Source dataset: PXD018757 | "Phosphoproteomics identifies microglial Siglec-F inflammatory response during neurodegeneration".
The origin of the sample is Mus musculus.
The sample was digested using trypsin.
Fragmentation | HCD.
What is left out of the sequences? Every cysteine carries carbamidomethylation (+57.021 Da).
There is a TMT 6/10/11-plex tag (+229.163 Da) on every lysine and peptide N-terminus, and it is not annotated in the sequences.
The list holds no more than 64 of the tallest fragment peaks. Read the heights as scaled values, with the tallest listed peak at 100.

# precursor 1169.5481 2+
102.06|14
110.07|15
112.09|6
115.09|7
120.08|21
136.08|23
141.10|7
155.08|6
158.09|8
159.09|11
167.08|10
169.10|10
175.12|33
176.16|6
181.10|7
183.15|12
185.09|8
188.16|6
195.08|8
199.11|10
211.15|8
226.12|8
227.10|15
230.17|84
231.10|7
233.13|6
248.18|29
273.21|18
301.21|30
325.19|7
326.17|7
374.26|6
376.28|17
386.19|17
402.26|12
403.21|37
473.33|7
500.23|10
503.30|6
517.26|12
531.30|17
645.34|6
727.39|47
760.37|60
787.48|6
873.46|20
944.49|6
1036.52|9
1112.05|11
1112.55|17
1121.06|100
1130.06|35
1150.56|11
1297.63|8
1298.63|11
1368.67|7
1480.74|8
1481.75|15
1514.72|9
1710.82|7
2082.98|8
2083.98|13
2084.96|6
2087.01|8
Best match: ATENDIYNFFS[Phospho]PLNPMR (high, 99%)
Molecular formula: C99[13C]4H154N24[15N]O33PS; Error: +4.8 ppm; Matched intensity: 56%; Bonds covered: 13 of 16; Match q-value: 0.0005; Source protein: Heterogeneous nuclear ribonucleoprotein H2 (Hnrnph2, P70333); Location: 300-316; Measured neutral mass: 2337.082 Da; Order taken from the database: F10-S11, P12-L13, P15-M16
Fragment ions: {"102.06": "imm E", "112.09": "imm R-NH3", "120.08": "imm F", "136.08": "imm Y", "158.09": "y_1-NH3", "175.12": "y_1", "183.15": "int PL-CO", "211.15": "int PL", "230.17": "cleaved tag", "231.10": "int TE", "273.21": "a_1", "301.21": "b_1", "325.19": "int PLN", "374.26": "a_2", "386.19": "y_3-NH3", "402.26": "b_2", "403.21": "y_3", "500.23": "y_4-NH3", "503.30": "a_3", "517.26": "y_4", "531.30": "b_3", "645.34": "b_4", "727.39": "y_6", "760.37": "b_5", "873.46": "b_6", "1036.52": "b_7", "1150.56": "b_8", "1297.63": "b_9", "1298.63": "b_9 isotope", "1480.74": "y_12-H3PO4"}